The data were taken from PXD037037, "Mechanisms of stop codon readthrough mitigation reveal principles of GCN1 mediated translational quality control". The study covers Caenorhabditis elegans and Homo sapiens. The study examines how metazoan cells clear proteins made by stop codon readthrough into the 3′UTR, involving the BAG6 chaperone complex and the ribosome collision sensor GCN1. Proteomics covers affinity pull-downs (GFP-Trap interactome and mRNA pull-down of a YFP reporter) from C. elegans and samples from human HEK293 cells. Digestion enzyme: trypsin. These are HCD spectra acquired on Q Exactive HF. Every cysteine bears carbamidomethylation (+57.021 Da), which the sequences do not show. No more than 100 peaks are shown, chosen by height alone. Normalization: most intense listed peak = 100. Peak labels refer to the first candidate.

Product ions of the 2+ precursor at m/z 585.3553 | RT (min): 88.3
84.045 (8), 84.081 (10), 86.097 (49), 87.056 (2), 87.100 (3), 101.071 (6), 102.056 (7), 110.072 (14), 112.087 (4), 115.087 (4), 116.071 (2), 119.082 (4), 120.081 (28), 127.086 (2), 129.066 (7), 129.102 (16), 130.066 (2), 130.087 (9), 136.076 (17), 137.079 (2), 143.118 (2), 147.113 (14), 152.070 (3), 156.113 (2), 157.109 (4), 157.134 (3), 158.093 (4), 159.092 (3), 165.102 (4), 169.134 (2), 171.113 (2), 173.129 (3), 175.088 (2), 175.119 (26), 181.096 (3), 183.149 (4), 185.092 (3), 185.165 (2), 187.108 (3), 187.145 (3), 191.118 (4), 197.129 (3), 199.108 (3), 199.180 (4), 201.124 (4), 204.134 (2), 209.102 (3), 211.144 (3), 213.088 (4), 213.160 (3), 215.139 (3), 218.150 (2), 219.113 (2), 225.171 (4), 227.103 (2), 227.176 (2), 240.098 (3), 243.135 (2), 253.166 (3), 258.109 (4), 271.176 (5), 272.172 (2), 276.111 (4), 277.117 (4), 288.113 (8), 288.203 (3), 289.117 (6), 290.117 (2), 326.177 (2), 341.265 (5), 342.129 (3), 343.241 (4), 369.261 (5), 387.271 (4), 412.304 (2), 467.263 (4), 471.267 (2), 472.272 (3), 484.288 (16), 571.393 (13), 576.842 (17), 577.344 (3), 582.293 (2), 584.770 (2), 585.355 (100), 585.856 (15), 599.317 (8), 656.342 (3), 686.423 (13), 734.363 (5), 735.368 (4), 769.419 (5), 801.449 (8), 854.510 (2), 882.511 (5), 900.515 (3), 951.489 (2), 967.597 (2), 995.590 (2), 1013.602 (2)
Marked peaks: 86.097 imm(L/I) | 87.100 imm(L/I) M+1 | 112.087 imm(R-NH3) | 157.109 y1-H2O+ | 158.093 y1-NH3+ | 175.119 y1+ | 253.166 b2-NH3+ | 271.176 y2-NH3+ | 288.203 y2+ | 341.265 a3+ | 369.261 b3+ | 467.263 b4-NH3+ | 484.288 b4+ | 571.393 y5+ | 576.842 precursor-NH3++ | 577.344 precursor-NH3++ M+1 | 582.293 b5-NH3+ | 585.355 precursor++ | 585.856 precursor++ M+1 | 599.317 b5+ | 656.342 b6+ | 686.423 y6+ | 769.419 b7+ | 801.449 y7+ | 854.510 a8+ | 882.511 b8+ | 900.515 y8+ | 967.597 a9+ | 995.590 b9+ | 1013.602 y9+
Peptide matches:
#1 RLVN[Deamidated]DGLIIR | high, 99%
Modified residues: deamidation on N4
Elemental formula: C51H92N16O15
Monoisotopic mass: 1168.6928 Da
Intensity explained: 52%
Source protein: Large ribosomal subunit protein eL19 (rpl-19, O02639)
Protein positions: 43-52
Taxon: Caenorhabditis elegans
Neutral mass: 1168.696 Da
Order not shown by the fragments: none